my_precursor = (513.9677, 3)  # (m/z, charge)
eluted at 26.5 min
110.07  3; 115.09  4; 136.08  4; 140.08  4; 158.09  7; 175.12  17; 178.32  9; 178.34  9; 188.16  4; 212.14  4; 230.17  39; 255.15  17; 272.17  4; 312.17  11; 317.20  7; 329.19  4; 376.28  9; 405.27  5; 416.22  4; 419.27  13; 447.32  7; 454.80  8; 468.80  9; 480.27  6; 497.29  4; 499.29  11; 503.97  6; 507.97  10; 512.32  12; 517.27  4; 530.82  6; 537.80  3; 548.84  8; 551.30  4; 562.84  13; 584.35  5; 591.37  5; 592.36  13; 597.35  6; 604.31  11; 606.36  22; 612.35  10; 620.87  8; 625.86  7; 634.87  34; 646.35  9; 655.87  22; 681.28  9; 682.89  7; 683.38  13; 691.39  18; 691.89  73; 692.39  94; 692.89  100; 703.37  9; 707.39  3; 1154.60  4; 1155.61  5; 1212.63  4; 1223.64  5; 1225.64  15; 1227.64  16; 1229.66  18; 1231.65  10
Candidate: (tmt)-SYK(tmt)VSTSGPR [99%]
Formula: C62[13C]8H116N16[15N]2O20; Explained intensity: 34%; Bond coverage: 9 of 9; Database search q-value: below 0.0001; Organism: Homo sapiens; Measured neutral mass: 1538.881 Da; Residues whose order the peaks leave open: none
Identified fragments: 136.08 (immonium Y) | 158.09 (y1-NH3) | 175.12 (y1) | 230.17 (tag ion) | 255.15 (y2-NH3) | 272.17 (y2) | 312.17 (y3-NH3) | 317.20 (b1) | 329.19 (y3) | 416.22 (y4) | 419.27 (b3^2+) | 468.80 (b4^2+) | 480.27 (b2) | 507.97 (precursor-H2O^3+) | 512.32 (b5^2+) | 517.27 (y5) | 530.82 (y8^2+) | 562.84 (b6^2+) | 597.35 (b7-H2O^2+) | 604.31 (y6) | 606.36 (b7^2+) | 612.35 (y9^2+) | 625.86 (b8-H2O^2+) | 634.87 (b8^2+) | 703.37 (y7)

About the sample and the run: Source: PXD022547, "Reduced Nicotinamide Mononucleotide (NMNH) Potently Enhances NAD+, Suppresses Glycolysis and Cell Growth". The sample is from Homo sapiens. Recorded for this sample: material: cultured cells. Digestion enzyme: trypsin. Spectra were acquired by HCD fragmentation; the instrument was Orbitrap Fusion Lumos.